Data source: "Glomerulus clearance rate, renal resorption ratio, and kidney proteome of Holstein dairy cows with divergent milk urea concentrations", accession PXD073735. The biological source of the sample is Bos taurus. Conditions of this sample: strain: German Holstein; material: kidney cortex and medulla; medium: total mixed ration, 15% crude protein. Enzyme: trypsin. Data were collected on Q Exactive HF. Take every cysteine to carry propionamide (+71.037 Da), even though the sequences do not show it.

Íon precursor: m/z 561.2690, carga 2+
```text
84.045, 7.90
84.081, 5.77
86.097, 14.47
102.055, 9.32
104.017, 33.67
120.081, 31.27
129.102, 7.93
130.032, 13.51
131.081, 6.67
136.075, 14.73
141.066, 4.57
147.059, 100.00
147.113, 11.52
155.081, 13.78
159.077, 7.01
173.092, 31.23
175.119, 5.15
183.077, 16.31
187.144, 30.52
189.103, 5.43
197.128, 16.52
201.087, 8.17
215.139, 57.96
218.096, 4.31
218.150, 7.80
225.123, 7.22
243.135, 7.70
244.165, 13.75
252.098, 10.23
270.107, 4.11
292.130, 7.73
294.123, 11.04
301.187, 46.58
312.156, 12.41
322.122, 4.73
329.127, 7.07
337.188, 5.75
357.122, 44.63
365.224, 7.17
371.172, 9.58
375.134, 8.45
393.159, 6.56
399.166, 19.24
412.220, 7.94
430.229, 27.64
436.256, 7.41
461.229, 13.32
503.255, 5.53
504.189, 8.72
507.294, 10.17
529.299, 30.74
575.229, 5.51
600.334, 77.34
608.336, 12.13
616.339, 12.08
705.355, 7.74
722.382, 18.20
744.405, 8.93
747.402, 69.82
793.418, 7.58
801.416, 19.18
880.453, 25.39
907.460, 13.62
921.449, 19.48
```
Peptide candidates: {"EACFAVEGPK": 0.99}
Modifications: only the fixed ones | Molecular formula: C49H76N12O16S | Monoisotopic mass: 1120.5223 Da | Explained intensity: 48% | Cleavages seen: 8 of 9 | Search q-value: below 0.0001 | Source protein: Albumin (ALB, P02769) | Organism: Bos taurus | Measured neutral mass: 1120.523 Da
Peaks accounted for: 84.045 (imm. E-H2O); 84.081 (imm. K-NH3); 102.055 (a1); 120.081 (imm. F); 129.102 (y1-H2O); 147.113 (y1); 155.081 (int. GP); 173.092 (a2); 183.077 (b2-H2O); 201.087 (b2); 244.165 (y2); 301.187 (y3); 322.122 (int. CF); 357.122 (b3-H2O); 375.134 (b3); 393.159 (int. ACF); 412.220 (y4-H2O); 430.229 (y4); 461.229 (y8 2+); 504.189 (b4-H2O); 529.299 (y5); 575.229 (b5-H2O); 600.334 (y6); 747.402 (y7); 921.449 (y8)
Likely co-fragmented peptide: ELSANTAAFAK (2+, m/z 561.79): 218.150 (y2); 243.135 (b2); 436.256 (y4); 507.294 (y5); 608.336 (y6); 722.382 (y7); 793.418 (y8); 880.453 (y9)